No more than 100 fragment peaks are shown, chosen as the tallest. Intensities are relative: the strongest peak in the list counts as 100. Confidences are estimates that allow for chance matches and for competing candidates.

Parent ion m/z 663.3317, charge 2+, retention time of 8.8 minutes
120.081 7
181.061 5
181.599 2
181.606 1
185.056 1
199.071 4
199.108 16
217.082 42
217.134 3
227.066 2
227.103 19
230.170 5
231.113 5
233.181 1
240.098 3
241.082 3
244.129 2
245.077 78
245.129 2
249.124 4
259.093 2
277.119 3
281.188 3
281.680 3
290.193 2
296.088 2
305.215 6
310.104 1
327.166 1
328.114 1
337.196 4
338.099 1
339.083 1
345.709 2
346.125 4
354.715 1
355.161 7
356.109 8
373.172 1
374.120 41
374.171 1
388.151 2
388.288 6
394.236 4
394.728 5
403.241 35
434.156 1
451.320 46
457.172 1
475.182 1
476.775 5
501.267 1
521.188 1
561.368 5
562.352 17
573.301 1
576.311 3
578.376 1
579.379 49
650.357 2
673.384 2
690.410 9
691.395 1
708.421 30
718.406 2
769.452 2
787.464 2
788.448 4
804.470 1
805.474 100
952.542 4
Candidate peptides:
1. DEEFPEQK(tmtpro) (confidence 99%)
Chemical formula: C52[13C]7H89N11[15N]2O21
Calculated mass: 1324.6472 Da
Share of listed intensity explained: 88%
Bond coverage: 6 of 7
Residues whose order the peaks leave open: D1-E2
Ions assigned:
| m/z | ion |
|---|---|
| 805.474 | y4+ |
| 245.077 | b2+ |
| 579.379 | y2+ |
| 451.320 | y1+ |
| 217.082 | a2+ |
| 374.120 | b3+ |
| 403.241 | y4++ |
| 708.421 | y3+ |
| 227.103 | internal PE |
| 562.352 | y2-NH3+ |
| 199.108 | internal PE-CO |
| 690.410 | y3-H2O+ |
| 356.109 | b3-H2O+ |
| 355.161 | internal PEQ |
| 120.081 | immonium F |
| 305.215 | whole tag |
| 394.728 | y4-NH3++ |
| 476.775 | y5++ |
| 561.368 | y2-H2O+ |
| 394.236 | y4-H2O++ |
| 952.542 | y5+ |
| 788.448 | y4-NH3+ |
| 249.124 | internal EF-CO |
| 346.125 | a3+ |
| 241.082 | internal EE-H2O |
| 277.119 | internal EF |
| 217.134 | internal FP-CO |
| 245.129 | internal FP |
| 259.093 | internal EE |
| 227.066 | b2-H2O+ |
| 787.464 | y4-H2O+ |
| 691.395 | y3-NH3+ |
| 374.171 | internal EFP |
| 521.188 | b4+ |

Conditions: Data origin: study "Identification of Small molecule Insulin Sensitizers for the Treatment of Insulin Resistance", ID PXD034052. Taxonomy: Mus musculus. The sample: multiplex: pooled TMTpro-16plex channels of mixed experimental conditions. The protein sample was treated with trypsin for digestion. Note that the data were acquired on Orbitrap Eclipse with HCD fragmentation.